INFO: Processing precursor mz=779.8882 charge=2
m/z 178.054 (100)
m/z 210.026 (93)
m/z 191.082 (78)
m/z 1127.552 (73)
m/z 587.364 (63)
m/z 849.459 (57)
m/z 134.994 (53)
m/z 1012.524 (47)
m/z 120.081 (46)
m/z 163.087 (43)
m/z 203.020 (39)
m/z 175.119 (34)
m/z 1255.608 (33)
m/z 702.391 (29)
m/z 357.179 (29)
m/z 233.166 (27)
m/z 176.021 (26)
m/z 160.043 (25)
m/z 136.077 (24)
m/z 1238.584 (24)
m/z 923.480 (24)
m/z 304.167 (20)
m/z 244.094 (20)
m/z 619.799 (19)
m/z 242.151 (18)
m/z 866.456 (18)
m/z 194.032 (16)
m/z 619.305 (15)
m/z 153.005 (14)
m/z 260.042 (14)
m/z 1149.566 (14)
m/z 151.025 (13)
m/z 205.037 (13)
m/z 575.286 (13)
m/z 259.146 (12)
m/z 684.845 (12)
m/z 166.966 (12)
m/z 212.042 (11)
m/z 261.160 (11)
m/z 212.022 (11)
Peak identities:
- 120.081: imm(F)
- 136.077: imm(Y)
- 163.087: a1
- 175.119: y1
- 191.082: b1
- 242.151: internal LQ
- 244.094: internal QD
- 304.167: b2
- 357.179: internal LQD
- 587.364: y5
- 619.305: y10-H2O++
- 619.799: y10-NH3++
- 684.845: y11++
- 702.391: y6
- 849.459: y7
- 1012.524: y8
- 1127.552: y9
- 1238.584: y10-NH3
- 1255.608: y10
Suggested sequence: [Carbamyl]-FLQDYFDGNLKR, fairly high
Calculated monoisotopic mass: 1557.7576 Da | Bond coverage: 8 of 11 | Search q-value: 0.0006 | From protein: Protein disulfide-isomerase A3 (PDIA3, P30101) | Protein's organism: Homo sapiens | Stretches of unproven order: G8-K11

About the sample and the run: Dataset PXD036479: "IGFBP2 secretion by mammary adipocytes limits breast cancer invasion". Derived from Homo sapiens. The study asks how IGFBP2 secreted by breast adipocytes limits breast cancer invasion. To find IGFBP2 binding partners, MDA-MB-231 cells were incubated with fibroblast-conditioned medium containing IGFBP2-Clover or recombinant GFP as control, and the medium was cross-linked and GFP-trap immunoprecipitated for label-free proteomics. Sample conditions: material: conditioned medium; extract: GFP-trap immunoprecipitation after DTBP cross-linking. Digestion was done with trypsin. Fragmentation was carried out by HCD, with Q Exactive HF as the instrument.